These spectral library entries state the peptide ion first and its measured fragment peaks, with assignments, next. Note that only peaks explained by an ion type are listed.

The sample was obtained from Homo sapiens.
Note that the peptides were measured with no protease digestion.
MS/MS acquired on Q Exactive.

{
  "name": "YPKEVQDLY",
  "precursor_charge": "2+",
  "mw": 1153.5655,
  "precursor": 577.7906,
  "mzs": [136.076,182.081,600.302,617.335,745.386,843.394,860.416,973.501,991.502],
  "intensities": [61,37,8,11,22,9,100,28,7],
  "assignment": ["imm(Y)","y1","b5-17","b5","b6","b7-17","b7","b8","y8"]
}
Est. probability: 0.99

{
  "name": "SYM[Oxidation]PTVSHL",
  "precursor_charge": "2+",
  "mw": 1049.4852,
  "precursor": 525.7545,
  "mzs": [136.075,223.107,225.098,245.096,251.102,251.150,269.160,334.140,338.182,356.193,391.696,398.139,455.262,493.749,522.266,538.300,556.311,635.354,653.362,736.399,800.395],
  "intensities": [25,53,7,5,14,4,25,5,6,27,6,7,9,10,17,6,8,17,100,30,46],
  "assignment": ["imm(Y)","a2","internal SH","internal M[Oxidation]P","b2","y2-18","y2","b3-64","y3-18","y3","y7-18^2+","b3","y4","precursor-64^2+","internal PTVSH","y5-18","y5","y6-18","y6","y7-64","y7"]
}
Est. probability: 0.99

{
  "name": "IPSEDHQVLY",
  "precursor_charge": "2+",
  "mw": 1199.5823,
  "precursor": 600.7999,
  "mzs": [136.076,182.081,183.149,185.093,211.144,213.159,228.134,295.165,566.221,679.305,694.280,807.362,878.439,888.427,906.432,990.458,1019.513,1087.509],
  "intensities": [22,23,9,3,5,3,2,22,8,15,49,82,39,9,100,8,5,34],
  "assignment": ["imm(Y)","y1","a2","internal PS","b2","internal VL","internal QV","y2","internal PSEDH","b6","internal PSEDHQ","b7","a8","b8-18","b8","y8","b9","y9"]
}
Est. probability: 0.99